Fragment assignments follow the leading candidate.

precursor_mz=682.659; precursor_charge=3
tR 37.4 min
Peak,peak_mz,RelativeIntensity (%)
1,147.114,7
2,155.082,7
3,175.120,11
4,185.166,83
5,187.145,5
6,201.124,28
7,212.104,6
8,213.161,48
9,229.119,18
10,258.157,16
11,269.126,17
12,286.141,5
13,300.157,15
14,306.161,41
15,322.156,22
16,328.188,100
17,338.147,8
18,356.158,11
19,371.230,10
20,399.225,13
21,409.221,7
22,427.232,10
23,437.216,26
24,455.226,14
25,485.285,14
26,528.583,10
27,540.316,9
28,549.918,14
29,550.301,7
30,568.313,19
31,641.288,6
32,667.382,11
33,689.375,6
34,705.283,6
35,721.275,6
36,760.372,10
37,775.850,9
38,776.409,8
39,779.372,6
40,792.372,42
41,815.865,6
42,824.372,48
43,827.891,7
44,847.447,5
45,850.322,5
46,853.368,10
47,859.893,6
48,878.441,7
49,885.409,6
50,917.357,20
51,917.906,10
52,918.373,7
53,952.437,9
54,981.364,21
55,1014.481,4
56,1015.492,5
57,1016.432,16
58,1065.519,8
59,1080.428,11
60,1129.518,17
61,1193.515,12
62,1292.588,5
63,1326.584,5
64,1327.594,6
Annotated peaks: 155.082 -> int(PG) | 175.120 -> y1 | 185.166 -> a2 | 201.124 -> int(LD-CO) | 212.104 -> int(PGG) | 213.161 -> b2 | 229.119 -> int(LD) | 258.157 -> y2-CH4SO | 269.126 -> int(PGGG) | 300.157 -> int(LDA) | 322.156 -> y2 | 328.188 -> b3 | 356.158 -> int(PGGGS) | 371.230 -> a4 | 399.225 -> b4 | 455.226 -> int(PGGGSV) | 721.275 -> y5 | 775.850 -> y14 2+ | 792.372 -> y15-CH4SO 2+ | 815.865 -> y15-NH3 2+ | 824.372 -> y15 2+ | 827.891 -> y16-CH4SO 2+ | 850.322 -> y6 | 859.893 -> y16 2+ | 981.364 -> y7 | 1016.432 -> y8-CH4SO | 1080.428 -> y8 | 1129.518 -> y9-CH4SO | 1193.515 -> y9 | 1292.588 -> y10
Suggested sequence: VLDAPGGGSVLVMEHM(ox)DM(ox)R
Match confidence: likely, 80%
Close rivals: VLDAPGGGSVLVM(ox)EHM(ox)DMR, long shot, 10%; VLDAPGGGSVLVM(ox)EHMDM(ox)R, long shot, 5%
Protein: Ketosamine-3-kinase (FN3KRP, Q9HA64)
Protein's organism: Homo sapiens

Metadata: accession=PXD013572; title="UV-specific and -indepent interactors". Species of origin: Homo sapiens. Recorded for this sample: strain: U2OS Flp-In/T-REx; material: cells, chromatin-enriched fraction; treatment: UV-C irradiation; dose: 20 J/m2; time: 1 h after UV; medium: DMEM with 10% fetal bovine serum. The proteins underwent trypsin digestion. Note that the data were acquired on Q Exactive with HCD fragmentation.